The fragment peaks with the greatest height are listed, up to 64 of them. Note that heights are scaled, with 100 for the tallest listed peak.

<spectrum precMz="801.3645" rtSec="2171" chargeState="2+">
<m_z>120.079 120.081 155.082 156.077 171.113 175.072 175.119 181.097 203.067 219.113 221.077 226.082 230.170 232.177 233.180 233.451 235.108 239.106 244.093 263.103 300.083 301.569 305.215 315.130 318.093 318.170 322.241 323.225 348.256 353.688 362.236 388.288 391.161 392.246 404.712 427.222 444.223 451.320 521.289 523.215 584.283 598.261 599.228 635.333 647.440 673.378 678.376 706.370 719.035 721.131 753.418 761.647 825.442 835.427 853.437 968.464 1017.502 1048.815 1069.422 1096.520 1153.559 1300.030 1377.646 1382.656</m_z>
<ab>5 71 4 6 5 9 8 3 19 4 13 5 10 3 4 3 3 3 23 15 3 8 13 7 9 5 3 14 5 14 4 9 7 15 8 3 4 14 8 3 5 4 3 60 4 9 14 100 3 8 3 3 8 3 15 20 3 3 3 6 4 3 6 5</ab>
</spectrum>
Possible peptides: {"[TMTpro]-SENAFDQAVDSD": "99%"}
Mods: a TMTpro tag on the N-terminus; Mass error: -2.1 ppm; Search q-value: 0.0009; Measured neutral mass: 1600.714 Da; Order taken from the database: A8-D10, S11-D12
Assignments: 120.081 immonium F | 171.113 int AV | 203.067 y2-H2O | 219.113 int AF | 221.077 y2 | 226.082 int EN-H2O | 235.108 int FD-CO | 244.093 int EN | 263.103 int FD | 305.215 intact tag | 315.130 int ENA | 318.093 y3-H2O | 391.161 int FDQ | 392.246 b1 | 521.289 b2 | 635.333 b3 | 678.376 a4 | 706.370 b4 | 825.442 a5 | 835.427 b5-H2O | 853.437 b5 | 968.464 b6 | 1096.520 b7

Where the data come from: Derived from Rattus norvegicus. Sample conditions: material: whole brain. Peptides were produced with trypsin as the protease. The measurements used Orbitrap Fusion as the mass spectrometer and HCD for fragmentation.